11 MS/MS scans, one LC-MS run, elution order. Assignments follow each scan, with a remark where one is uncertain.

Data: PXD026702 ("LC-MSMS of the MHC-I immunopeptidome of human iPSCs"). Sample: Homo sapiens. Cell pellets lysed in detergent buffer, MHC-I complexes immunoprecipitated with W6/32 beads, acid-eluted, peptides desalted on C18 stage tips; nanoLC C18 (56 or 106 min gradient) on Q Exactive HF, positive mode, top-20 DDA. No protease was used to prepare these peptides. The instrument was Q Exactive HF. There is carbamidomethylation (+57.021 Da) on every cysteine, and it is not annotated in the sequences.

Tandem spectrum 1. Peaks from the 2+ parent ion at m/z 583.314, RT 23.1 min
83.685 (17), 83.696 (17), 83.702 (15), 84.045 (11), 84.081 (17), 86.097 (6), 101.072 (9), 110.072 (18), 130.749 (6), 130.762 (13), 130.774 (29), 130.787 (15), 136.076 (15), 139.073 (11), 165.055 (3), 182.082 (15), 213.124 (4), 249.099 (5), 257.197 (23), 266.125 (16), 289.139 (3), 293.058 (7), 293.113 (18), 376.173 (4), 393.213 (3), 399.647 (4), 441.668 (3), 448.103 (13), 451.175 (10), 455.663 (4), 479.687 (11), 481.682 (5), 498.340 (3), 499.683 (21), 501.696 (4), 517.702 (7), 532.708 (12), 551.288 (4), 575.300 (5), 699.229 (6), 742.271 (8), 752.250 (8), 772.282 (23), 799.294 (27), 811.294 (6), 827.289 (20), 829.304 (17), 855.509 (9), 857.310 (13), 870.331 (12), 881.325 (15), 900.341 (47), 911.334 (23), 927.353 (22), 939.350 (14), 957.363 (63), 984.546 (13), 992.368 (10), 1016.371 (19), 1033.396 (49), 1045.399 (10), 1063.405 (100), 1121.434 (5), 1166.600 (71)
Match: KKLQQTQEY (fairly high)
Chemical formula: C51H84N14O17; Explained intensity: 14%
Labelled peaks: 257.197: b2, 293.113: y2-H2O, 84.081: imm K-NH3, 136.076: imm Y, 182.082: y1, 984.546: b8, 84.045: imm E-H2O, 101.072: imm Q, 855.509: b7, 86.097: imm L/I, 498.340: b4

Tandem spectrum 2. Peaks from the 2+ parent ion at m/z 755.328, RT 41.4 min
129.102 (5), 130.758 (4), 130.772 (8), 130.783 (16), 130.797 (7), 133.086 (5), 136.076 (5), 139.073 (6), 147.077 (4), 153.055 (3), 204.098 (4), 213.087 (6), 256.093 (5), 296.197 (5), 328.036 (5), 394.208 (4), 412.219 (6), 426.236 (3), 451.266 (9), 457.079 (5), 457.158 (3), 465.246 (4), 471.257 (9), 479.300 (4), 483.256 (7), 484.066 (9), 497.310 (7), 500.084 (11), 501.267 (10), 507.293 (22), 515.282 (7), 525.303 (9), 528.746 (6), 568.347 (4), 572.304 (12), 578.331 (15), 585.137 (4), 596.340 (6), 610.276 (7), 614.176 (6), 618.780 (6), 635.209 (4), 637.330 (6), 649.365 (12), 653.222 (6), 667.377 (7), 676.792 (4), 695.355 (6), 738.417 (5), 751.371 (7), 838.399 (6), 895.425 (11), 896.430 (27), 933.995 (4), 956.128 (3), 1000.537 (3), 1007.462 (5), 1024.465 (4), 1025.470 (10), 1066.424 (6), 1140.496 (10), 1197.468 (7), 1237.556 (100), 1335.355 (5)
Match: ASDPDEGSNGELRY (fairly high)
Chemical formula: C61H92N18O27; Explained intensity: 11%; Species: Homo sapiens
Labelled peaks: 895.425: y8, 451.266: y3, 751.371: y6, 618.780: y11++, 838.399: y7, 637.330: y5, 136.076: imm Y, 256.093: b3-H2O, 1024.465: y9

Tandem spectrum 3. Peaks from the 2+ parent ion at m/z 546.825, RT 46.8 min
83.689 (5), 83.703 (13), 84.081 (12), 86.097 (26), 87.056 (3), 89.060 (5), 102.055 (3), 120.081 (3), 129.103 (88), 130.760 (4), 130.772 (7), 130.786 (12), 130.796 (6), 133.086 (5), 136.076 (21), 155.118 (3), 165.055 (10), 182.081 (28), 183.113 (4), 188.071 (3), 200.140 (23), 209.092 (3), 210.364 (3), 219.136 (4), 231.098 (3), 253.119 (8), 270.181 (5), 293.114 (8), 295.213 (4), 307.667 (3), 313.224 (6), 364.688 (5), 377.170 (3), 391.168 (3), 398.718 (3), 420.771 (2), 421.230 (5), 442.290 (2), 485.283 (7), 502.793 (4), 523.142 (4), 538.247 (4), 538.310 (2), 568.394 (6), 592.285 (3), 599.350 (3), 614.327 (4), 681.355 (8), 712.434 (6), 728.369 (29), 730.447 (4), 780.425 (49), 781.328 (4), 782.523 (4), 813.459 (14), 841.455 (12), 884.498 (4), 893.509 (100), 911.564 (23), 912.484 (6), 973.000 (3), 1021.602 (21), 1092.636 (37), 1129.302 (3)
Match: AKIVRLTEY (high)
Chemical formula: C50H85N13O14; Explained intensity: 54%; Species: Homo sapiens
Labelled peaks: 893.509: y7, 780.425: y6, 1092.636: p, 182.081: y1, 86.097: imm L/I, 911.564: b8, 200.140: b2, 136.076: imm Y, 1021.602: y8, 84.081: imm K-NH3, 293.114: y2-H2O, 681.355: y5, 313.224: b3, 568.394: b5, 295.213: b3-H2O, 183.113: b2-NH3, 502.793: y8-NH3++, 782.523: b7, 102.055: imm E, 231.098: TE internal, 538.310: p-NH3++

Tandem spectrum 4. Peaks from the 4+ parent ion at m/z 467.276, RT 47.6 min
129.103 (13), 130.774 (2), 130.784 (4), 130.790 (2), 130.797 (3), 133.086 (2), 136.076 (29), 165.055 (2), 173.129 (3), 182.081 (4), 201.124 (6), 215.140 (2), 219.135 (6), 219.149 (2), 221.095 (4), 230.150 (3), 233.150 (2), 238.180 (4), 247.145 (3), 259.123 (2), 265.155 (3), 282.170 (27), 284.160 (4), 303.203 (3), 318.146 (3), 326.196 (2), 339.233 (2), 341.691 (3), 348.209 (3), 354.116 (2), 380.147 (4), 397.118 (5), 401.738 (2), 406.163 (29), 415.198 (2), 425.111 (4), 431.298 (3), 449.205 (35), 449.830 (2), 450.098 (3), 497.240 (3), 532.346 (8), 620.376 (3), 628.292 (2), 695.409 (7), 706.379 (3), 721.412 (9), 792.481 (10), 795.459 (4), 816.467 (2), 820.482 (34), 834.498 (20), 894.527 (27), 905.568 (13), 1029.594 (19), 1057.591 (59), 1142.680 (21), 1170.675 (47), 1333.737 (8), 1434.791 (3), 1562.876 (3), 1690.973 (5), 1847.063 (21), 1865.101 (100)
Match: not identified

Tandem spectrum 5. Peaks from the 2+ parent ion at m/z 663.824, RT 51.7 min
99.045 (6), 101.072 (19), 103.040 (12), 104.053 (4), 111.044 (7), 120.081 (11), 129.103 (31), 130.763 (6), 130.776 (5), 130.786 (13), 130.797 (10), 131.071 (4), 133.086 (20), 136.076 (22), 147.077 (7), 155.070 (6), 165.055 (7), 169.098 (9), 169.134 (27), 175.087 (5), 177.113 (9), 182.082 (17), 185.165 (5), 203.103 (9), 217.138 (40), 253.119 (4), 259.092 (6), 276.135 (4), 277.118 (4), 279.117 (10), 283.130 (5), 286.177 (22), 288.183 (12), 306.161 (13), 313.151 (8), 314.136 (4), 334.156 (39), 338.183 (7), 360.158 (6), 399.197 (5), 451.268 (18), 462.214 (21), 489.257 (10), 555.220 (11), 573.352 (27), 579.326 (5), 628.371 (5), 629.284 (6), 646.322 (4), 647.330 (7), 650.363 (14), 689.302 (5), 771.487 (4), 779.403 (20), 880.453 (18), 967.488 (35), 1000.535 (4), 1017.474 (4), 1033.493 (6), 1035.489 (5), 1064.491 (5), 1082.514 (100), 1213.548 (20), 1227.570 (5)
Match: IMDSTEAQLRY (high)
Chemical formula: C56H91N15O20S; Explained intensity: 43%; Species: Homo sapiens
Labelled peaks: 1082.514: y9, 217.138: a2, 967.488: y8, 136.076: imm Y, 1213.548: y10, 779.403: y6, 101.072: imm Q, 880.453: y7, 451.268: y3, 182.082: y1, 650.363: y5, 338.183: y2, 360.158: b3, 1064.491: y9-H2O, 579.326: y4, 104.053: imm M

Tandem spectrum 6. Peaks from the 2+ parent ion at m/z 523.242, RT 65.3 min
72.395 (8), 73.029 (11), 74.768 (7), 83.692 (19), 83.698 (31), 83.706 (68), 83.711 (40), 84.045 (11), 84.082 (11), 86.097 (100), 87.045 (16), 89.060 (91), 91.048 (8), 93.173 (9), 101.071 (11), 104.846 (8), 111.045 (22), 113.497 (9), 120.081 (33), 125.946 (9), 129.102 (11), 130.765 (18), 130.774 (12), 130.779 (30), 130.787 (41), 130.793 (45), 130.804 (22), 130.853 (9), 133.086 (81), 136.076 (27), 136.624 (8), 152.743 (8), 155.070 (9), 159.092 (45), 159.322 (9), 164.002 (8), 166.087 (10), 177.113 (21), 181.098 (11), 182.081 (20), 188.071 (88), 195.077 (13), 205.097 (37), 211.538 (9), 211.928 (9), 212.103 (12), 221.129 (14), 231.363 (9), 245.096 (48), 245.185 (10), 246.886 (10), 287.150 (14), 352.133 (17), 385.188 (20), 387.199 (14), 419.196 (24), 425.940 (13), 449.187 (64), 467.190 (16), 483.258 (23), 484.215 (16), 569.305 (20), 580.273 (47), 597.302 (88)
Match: NPTGNLPM(ox)W (high)
Chemical formula: C46H68N12O14S; Explained intensity: 32%
Labelled peaks: 86.097: imm L/I, 597.302: b6, 449.187: y3, 580.273: b6-NH3, 159.092: imm W, 205.097: y1, 483.258: PTGNL internal, 569.305: a6, 385.188: y3-CH4SO, 352.133: y2, 484.215: b5, 467.190: b5-NH3, 195.077: b2-NH3, 212.103: b2

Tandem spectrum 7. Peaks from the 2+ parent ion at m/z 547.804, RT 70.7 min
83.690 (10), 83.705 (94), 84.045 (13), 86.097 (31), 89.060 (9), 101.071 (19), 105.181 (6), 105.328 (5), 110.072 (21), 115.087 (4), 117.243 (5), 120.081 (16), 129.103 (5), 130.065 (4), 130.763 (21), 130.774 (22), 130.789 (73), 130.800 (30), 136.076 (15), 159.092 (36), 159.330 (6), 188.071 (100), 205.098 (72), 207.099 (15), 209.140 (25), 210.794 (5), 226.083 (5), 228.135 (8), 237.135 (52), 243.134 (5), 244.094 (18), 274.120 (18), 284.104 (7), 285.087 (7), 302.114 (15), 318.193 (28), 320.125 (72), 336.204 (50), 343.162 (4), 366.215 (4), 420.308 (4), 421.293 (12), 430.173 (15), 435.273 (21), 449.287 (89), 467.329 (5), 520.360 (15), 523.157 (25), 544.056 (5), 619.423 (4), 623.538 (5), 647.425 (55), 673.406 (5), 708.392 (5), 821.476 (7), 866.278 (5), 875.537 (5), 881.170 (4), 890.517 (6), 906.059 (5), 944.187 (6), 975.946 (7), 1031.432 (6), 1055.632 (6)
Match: HVVIVVQDW (high)
Chemical formula: C52H79N13O13; Explained intensity: 50%; Species: Homo sapiens
Labelled peaks: 449.287: b4, 320.125: y2, 205.098: y1, 647.425: b6, 237.135: b2, 336.204: b3, 159.092: imm W, 86.097: imm L/I, 318.193: b3-H2O, 209.140: a2, 110.072: imm H, 101.071: imm Q, 244.094: QD internal, 302.114: y2-H2O, 430.173: y3-H2O, 84.045: imm Q-NH3, 421.293: a4, 228.135: VQ internal, 890.517: b8, 343.162: VQD internal

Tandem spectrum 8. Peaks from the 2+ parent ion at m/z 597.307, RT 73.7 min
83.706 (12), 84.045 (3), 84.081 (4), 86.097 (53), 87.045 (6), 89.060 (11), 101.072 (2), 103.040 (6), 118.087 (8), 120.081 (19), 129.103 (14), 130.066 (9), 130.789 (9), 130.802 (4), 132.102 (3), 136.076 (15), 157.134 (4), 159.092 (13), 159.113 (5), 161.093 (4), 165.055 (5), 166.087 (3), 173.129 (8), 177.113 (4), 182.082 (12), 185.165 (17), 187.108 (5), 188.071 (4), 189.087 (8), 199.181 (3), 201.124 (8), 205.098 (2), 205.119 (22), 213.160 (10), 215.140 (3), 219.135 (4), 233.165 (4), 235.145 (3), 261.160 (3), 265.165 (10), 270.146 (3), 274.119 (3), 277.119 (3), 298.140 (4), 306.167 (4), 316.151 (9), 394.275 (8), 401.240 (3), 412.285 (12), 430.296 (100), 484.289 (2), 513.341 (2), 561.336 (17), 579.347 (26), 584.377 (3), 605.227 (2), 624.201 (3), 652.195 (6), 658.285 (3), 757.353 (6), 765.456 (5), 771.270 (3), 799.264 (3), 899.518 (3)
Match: VLWSDSSITSV (fairly high)
Chemical formula: C53H84N12O19; Explained intensity: 24%; Species: Homo sapiens
Labelled peaks: 86.097: imm L/I, 205.119: y2, 185.165: a2, 159.092: imm W, 213.160: b2, 118.087: y1, 757.353: b7-H2O, 187.108: y2-H2O, 306.167: y3, 401.240: y4-H2O

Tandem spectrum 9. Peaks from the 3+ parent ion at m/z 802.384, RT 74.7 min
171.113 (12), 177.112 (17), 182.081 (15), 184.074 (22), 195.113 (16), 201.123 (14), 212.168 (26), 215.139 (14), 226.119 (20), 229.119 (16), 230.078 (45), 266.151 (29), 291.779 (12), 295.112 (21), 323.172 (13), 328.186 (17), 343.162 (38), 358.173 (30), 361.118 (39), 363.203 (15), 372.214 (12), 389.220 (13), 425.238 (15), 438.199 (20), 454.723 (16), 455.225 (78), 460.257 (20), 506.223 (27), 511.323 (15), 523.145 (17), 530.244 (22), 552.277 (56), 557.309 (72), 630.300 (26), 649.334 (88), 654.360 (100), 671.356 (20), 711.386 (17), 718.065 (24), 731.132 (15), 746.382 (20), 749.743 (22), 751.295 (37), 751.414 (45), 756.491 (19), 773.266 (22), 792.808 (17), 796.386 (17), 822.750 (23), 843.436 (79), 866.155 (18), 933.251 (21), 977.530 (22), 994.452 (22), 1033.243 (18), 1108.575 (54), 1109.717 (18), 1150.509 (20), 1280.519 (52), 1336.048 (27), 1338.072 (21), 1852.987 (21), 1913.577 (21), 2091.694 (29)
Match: unidentified

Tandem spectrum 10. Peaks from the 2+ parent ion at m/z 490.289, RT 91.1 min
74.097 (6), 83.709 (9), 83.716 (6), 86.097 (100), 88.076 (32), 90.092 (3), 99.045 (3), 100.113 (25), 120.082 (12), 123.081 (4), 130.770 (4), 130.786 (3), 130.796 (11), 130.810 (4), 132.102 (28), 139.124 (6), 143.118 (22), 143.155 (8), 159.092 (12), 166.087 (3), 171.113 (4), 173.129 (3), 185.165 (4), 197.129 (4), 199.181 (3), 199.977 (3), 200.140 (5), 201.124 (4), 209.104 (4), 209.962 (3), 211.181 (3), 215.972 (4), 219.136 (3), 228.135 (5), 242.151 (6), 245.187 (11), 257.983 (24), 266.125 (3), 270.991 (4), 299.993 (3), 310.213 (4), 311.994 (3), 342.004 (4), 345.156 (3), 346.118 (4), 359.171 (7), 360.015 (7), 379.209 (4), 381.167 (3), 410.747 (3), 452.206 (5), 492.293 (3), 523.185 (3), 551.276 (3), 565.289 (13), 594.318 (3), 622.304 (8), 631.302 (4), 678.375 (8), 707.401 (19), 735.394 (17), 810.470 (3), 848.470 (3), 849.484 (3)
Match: ALGHWLGLL (fairly high)
Chemical formula: C48H74N12O10; Explained intensity: 41%; Species: Homo sapiens
Labelled peaks: 86.097: imm L/I, 132.102: y1, 707.401: a7, 735.394: b7, 565.289: b5, 159.092: imm W, 245.187: y2, 678.375: b6, 242.151: b3, 379.209: b4, 848.470: b8, 381.167: GHW internal

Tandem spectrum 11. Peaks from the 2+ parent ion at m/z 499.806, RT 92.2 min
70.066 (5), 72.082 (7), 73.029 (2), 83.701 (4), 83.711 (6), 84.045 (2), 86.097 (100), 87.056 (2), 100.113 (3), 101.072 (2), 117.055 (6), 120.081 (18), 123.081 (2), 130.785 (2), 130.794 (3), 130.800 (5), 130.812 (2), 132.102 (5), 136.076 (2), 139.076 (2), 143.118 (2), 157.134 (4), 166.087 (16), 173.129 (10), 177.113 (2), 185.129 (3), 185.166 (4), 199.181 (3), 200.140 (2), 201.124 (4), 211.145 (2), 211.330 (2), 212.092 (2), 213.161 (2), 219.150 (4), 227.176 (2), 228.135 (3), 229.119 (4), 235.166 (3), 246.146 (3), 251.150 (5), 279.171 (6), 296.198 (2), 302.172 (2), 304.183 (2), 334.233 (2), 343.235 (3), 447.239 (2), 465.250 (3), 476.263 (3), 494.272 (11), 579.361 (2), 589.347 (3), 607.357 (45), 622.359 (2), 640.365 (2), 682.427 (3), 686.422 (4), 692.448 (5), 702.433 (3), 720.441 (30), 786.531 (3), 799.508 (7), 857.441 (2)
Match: HLGSVILIF (fairly high)
Chemical formula: C49H79N11O11; Explained intensity: 66%; Species: Homo sapiens
Labelled peaks: 86.097: imm L/I, 607.357: b6, 720.441: b7, 120.081: imm F, 166.087: y1, 494.272: b5, 72.082: imm V, 279.171: y2, 692.448: a7, 251.150: b2, 185.166: VI-CO internal, 702.433: b7-H2O, 589.347: b6-H2O, 199.181: IL-CO internal, 476.263: b5-H2O, 213.161: VI internal, 579.361: a6, 227.176: IL internal, 304.183: b6++